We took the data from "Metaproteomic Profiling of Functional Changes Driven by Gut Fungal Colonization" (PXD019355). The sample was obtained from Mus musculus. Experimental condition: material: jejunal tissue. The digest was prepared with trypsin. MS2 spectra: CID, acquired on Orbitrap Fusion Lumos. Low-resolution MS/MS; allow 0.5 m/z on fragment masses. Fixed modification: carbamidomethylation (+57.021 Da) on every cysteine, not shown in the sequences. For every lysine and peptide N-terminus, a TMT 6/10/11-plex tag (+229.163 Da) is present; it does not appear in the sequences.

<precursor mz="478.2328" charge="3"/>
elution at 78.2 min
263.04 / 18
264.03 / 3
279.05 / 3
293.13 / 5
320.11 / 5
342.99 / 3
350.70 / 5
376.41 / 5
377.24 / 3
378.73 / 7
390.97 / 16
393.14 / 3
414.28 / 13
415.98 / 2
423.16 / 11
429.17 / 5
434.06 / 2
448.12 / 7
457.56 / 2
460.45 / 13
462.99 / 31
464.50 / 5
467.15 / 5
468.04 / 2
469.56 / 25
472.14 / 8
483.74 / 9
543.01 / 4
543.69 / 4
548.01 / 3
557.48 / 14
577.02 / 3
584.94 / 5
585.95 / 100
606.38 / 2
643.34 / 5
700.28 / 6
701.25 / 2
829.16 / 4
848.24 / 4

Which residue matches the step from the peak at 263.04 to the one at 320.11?
The step is 57.07; glycine (G) has residue mass 57.02 and matches it.

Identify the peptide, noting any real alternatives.
AFHDEHFGPF (99%)

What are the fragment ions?
585.95: b_8²⁺
263.04: y_2
390.97: b_8³⁺
557.48: b_7²⁺
423.16: b_9³⁺
483.74: b_6²⁺
472.14: p-H2O³⁺
448.12: b_2
700.28: b_4
467.15: y_4
293.13: b_3²⁺
320.11: y_3
848.24: y_7
701.25: b_4 isotope

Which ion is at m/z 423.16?
Ion b_9³⁺ is the peak at m/z 423.16: the first 9 residues (AFHDEHFGP), charge 3+.

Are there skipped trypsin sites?
Zero missed sites.